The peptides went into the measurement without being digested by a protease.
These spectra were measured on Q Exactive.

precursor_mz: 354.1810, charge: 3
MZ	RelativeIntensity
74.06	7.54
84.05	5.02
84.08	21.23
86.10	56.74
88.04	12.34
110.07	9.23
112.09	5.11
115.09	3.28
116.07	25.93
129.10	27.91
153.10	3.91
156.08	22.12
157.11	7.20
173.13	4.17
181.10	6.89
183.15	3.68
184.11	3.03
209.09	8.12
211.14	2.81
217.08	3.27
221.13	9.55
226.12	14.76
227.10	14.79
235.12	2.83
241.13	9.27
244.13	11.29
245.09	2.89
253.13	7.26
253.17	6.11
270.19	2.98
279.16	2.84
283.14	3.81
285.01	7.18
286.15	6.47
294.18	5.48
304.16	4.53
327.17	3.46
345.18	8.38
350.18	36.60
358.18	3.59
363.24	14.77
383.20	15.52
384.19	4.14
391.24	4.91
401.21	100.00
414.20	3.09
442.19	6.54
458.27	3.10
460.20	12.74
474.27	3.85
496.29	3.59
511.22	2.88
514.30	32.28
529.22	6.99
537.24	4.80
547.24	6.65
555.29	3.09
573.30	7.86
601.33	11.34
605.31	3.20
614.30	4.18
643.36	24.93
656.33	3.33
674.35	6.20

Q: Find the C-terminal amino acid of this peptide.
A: Proline, symbol P.

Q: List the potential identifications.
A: DKTDSLREP
Match confidence: high
Other candidates: none close

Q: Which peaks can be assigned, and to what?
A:
74.06,imm(T)
84.05,imm(E-H2O)
84.08,imm(K-NH3)
86.10,imm(L/I)
88.04,a(1)
112.09,imm(R-NH3)
116.07,y(1)
217.08,internal TD
226.12,b(2)-H2O
227.10,b(2)-NH3
244.13,b(2)
270.19,internal LR
286.15,internal RE
327.17,b(3)-H2O
345.18,b(3)
383.20,y(3)-H2O
384.19,y(3)-NH3
401.21,y(3)
442.19,b(4)-H2O
460.20,b(4)
496.29,y(4)-H2O
514.30,y(4)
529.22,b(5)-H2O
547.24,b(5)
601.33,y(5)